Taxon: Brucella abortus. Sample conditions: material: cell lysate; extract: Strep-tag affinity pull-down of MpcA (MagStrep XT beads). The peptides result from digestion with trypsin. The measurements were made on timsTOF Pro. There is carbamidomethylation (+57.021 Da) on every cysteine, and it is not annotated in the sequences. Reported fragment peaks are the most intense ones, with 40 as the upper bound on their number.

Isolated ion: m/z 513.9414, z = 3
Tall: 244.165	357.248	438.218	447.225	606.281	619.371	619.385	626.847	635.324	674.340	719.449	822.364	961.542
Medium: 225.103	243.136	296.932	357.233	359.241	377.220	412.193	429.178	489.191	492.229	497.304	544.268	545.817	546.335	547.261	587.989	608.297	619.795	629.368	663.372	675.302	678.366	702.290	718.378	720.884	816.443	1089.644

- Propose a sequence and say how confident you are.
  TDAYKNEVYVLPK
Confidence: 99%

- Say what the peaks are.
  244.165 y2
357.248 y3
619.385 y5
961.542 y8
1089.644 y9
626.847 y10++
822.364 b7
675.302 b6-H2O

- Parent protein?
  Adenosylhomocysteinase (ahcY, Q57AG3), residues 410 to 422.